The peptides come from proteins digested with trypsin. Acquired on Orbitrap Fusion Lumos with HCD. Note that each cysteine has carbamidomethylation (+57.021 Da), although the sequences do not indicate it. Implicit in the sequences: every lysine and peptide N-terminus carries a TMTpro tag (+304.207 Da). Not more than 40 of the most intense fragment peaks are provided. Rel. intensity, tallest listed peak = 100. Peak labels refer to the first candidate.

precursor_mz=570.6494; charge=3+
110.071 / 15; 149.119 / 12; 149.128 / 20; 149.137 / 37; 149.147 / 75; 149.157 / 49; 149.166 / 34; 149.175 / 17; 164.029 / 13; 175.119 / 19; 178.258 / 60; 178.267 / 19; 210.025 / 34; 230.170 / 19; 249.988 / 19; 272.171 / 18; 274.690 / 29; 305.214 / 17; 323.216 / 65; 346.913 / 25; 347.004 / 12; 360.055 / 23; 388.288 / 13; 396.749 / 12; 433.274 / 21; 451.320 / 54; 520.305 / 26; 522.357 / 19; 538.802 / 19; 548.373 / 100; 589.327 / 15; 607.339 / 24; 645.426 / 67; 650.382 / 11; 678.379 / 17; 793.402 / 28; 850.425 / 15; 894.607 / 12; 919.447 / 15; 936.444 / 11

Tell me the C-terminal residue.
K (lysine).

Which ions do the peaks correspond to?
- 451.320: y_1 +K
- 548.373: y_2 +P
- 274.690: y_2^2+
- 645.426: y_3 +P
- 323.216: y_3^2+
- 433.274: b_1 +Q
- 520.305: b_2 +S
- 607.339: b_3 +S
- 678.379: b_4 +A
- 793.402: b_5 +D
- 850.425: b_6 +G
- 589.327: b_3-H2O
- 919.447: b_7-H2O
- 650.382: a_4
- 305.214: intact tag

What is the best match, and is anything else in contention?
{"QSSADGSQPPK": "99%"}